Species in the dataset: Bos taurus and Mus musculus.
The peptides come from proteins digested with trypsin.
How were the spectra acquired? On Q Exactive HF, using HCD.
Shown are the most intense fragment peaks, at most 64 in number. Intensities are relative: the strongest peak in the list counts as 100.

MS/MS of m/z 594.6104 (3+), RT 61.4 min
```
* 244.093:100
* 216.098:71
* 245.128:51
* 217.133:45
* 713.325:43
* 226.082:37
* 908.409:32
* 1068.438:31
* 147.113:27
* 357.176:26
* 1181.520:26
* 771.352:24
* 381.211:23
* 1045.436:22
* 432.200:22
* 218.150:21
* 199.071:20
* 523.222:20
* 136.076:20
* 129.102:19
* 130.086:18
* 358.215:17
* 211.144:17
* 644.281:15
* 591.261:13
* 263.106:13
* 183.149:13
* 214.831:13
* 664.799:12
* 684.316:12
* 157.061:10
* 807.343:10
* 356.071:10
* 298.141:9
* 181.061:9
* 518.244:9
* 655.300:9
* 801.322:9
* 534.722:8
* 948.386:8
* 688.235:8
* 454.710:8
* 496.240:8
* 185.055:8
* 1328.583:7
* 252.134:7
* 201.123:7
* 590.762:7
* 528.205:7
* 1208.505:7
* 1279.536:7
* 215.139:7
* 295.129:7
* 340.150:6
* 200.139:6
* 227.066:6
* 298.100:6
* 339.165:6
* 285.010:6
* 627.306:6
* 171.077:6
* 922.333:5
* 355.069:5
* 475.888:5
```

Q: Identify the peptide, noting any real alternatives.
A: NEIPFLC(+57.02)HSSTDYAK
Reliability: 0.99

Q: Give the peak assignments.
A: y1-H2O at 129.10, y1-NH3 at 130.09, imm. Y at 136.08, y1 at 147.11, internal IP-CO at 183.15, y2-H2O at 200.14, y2-NH3 at 201.12, internal IP at 211.14, a2 at 216.10, internal PF-CO at 217.13, y2 at 218.15, b2-H2O at 226.08, b2-NH3 at 227.07, b2 at 244.09, internal PF at 245.13, b3-H2O at 339.17, b3-NH3 at 340.15, b3 at 357.18, y3 at 381.21, y8^2 at 454.71, y12^3 at 475.89, y4 at 496.24, internal PFLC(+57.02) at 518.24, y9^2 at 534.72, y10^2 at 591.26, internal PFLC(+57.02)H at 655.30, y11^2 at 664.80, y6 at 684.32, y12^2 at 713.33, y7 at 771.35, y8 at 908.41, y9 at 1068.44, y10 at 1181.52, y11 at 1328.58